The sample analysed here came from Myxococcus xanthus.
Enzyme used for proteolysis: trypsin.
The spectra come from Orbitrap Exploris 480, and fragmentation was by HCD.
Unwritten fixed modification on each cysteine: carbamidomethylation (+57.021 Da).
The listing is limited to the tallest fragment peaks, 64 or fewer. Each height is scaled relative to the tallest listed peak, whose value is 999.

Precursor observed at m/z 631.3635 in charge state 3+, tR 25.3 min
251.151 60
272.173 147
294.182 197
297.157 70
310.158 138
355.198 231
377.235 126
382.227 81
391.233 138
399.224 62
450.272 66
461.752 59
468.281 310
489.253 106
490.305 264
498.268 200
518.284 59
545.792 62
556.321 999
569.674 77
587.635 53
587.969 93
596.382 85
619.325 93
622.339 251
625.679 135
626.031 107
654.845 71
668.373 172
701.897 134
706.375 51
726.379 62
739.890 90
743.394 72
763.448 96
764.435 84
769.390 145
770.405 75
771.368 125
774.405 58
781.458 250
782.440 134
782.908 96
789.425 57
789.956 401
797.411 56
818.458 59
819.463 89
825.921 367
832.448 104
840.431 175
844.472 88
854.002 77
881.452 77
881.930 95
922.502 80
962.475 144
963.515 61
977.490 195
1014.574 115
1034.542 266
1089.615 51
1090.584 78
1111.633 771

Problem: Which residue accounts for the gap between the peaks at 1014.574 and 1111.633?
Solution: Here the gap is 97.059, a match for proline (P) with its residue mass of 97.053.

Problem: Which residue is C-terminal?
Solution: Lysine, K.

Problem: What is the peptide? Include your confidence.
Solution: NAKPEKIPGLK(bio)PVFK - 0.90

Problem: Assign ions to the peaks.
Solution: 294.18 (y2) | 297.16 (b3-NH3) | 355.20 (int. KPE) | 382.23 (b7-H2O++) | 391.23 (b7++) | 468.28 (int. PEKI) | 490.31 (y4) | 556.32 (y8++) | 569.67 (y13+++) | 622.34 (int. PGLK(bio)) | 668.37 (b6) | 701.90 (b11++) | 763.45 (b7-H2O) | 764.44 (b7-NH3) | 781.46 (b7) | 789.96 (y12++) | 818.46 (int. PGLK(bio)PV) | 844.47 (y5) | 854.00 (y13++) | 1014.57 (y7) | 1111.63 (y8)